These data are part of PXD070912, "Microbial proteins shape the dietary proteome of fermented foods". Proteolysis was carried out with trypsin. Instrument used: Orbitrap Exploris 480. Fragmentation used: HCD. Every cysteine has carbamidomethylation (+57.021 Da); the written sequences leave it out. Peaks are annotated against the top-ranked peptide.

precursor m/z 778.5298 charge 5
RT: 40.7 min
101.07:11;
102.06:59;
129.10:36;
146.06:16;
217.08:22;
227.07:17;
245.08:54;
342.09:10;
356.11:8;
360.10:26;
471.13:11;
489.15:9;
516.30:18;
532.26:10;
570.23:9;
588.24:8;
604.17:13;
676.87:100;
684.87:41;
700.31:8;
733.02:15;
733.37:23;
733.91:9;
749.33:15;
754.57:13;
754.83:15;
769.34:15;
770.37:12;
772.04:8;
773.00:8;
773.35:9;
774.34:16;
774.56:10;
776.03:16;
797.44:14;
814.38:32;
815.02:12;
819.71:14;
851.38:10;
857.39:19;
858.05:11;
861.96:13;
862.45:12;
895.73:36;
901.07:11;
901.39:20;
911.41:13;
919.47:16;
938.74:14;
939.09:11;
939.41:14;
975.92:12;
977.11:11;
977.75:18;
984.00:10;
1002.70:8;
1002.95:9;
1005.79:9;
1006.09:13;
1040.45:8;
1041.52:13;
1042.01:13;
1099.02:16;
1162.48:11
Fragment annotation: y9++ = 516.30; y12++ = 676.87; y14++ = 797.44; y15++ = 861.96; y16++ = 919.47; y17++ = 984.00; y18++ = 1041.52; y19++ = 1099.02; y19+++ = 733.02; y20+++ = 776.03; y21+++ = 814.38; y22+++ = 857.39; y23+++ = 895.73; y24+++ = 938.74; b4 = 588.24; y1-H2O = 129.10; b4-H2O = 570.23; internal-DED-H2O = 342.09; internal-DED = 360.10; internal-DEDE = 489.15; imm(Q) = 101.07; imm(E) = 102.06
Peptide call: W[Oxidation]QEQQDEDEDEDEDDEDEQIPSHPPRRPSHGK
Confidence: very low
Observed mass: 3887.613 Da